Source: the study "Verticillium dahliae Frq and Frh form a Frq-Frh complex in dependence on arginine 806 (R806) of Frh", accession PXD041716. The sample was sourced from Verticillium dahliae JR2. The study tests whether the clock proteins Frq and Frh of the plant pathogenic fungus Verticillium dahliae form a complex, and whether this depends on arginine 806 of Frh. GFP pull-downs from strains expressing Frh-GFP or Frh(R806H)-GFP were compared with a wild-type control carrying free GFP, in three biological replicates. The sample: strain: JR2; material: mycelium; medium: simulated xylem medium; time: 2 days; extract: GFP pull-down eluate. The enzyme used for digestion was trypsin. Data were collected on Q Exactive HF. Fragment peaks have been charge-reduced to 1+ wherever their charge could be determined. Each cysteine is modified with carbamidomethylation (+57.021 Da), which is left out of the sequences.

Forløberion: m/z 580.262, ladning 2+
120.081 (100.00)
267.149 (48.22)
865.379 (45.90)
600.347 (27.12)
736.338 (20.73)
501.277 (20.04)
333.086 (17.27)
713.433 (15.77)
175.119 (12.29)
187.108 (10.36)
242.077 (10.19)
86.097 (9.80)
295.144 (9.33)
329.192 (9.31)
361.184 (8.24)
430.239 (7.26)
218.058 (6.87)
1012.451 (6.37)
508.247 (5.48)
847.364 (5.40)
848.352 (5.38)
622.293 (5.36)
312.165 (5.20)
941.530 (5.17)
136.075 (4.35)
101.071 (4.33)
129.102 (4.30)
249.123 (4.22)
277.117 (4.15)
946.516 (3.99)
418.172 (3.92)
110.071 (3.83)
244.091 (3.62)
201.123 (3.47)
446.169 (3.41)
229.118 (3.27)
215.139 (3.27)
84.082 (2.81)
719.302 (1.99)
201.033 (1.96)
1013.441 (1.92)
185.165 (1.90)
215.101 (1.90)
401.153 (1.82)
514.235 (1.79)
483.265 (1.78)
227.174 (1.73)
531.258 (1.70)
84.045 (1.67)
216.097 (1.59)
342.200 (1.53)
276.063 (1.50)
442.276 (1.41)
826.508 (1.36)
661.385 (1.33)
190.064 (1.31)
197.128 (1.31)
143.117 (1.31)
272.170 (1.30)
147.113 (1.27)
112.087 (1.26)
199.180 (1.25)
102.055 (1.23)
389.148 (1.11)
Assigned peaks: y1 at 175.119, y3 at 361.184, y4 at 508.247, y5 at 622.293, y6 at 736.338, y7 at 865.379, y8 at 1012.451, b2 at 295.144, y7-H2O at 847.364, y7-NH3 at 848.352, a2 at 267.149, int EN-CO at 216.097, int EN at 244.091, int FE-CO at 249.123, int FE at 277.117, immonium E-H2O at 84.045, immonium E at 102.055, immonium R-NH3 at 112.087, immonium F at 120.081
Assignment: FFENNFGER
Conf.: secure
Next best: none
Calculated mass: 1158.5094 Da
Share of listed intensity explained: 57%
Backbone bonds with an ion: 7 of 8
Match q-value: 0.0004
Observed mass: 1158.509 Da